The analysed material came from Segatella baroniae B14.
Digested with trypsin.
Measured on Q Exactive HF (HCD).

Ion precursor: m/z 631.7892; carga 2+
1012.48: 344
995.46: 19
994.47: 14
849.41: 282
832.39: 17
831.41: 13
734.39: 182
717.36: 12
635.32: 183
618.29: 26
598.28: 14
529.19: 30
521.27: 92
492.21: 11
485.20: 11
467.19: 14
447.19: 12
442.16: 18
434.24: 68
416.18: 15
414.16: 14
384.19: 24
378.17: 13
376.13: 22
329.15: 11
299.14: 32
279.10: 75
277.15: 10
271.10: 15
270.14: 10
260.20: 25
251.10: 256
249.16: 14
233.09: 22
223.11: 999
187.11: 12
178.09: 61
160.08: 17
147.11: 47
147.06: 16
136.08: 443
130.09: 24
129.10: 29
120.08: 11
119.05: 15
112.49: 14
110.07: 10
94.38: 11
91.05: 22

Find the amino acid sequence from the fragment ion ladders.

Neutral precursor mass: 1261.564 Da, from m/z 631.7892 at charge 2+.

Stepping through the y ions from the C-terminus, beginning from water plus a proton (19.018):
y1 147.11: +128.09 = K
y2 260.20: +113.09 = L/I
y? 434.24: +174.04 = a gap of unknown composition
y? 521.27: +87.03 = S
y? 635.32: +114.05 = N
y? 734.39: +99.07 = V
y? 849.41: +115.02 = D
y? 1012.48: +163.07 = Y
Last y -> MH+ (whole peptide): 250.09 = a gap that may be S + Y (this step gives no order)

The b ions, taken from the N-terminus, build up from a proton (1.007):
b2 251.10: +250.09 = a gap that may be S + Y (this step gives no order)
b3 414.16: +163.06 = Y
b4 529.19: +115.03 = D

Sequence with mass gaps: [gap 250.09]YDVNS[gap 174.04]LK. L = Leu or Ile.

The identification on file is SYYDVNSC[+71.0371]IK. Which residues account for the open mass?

SY weighs 250.095, for the gap of 250.09.
C[+71.0371] weighs 174.046, for the gap of 174.04.
Total: 1261.565 Da calculated, 1261.564 Da from the precursor.

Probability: 0.90
Explained peaks:
- 129.10: y1-H2O
- 130.09: y1-NH3
- 136.08: immonium Y
- 147.11: y1
- 223.11: a2
- 233.09: b2-H2O
- 251.10: b2
- 260.20: y2
- 279.10: internal-YD
- 329.15: internal-DVN
- 376.13: internal-NSC[+71.0371]
- 378.17: internal-YDV
- 414.16: b3
- 416.18: internal-DVNS
- 434.24: y3
- 442.16: internal-YYD
- 492.21: internal-YDVN
- 521.27: y4
- 529.19: b4
- 618.29: y5-NH3
- 635.32: y5
- 717.36: y6-NH3
- 734.39: y6
- 831.41: y7-H2O
- 832.39: y7-NH3
- 849.41: y7
- 994.47: y8-H2O
- 995.46: y8-NH3
- 1012.48: y8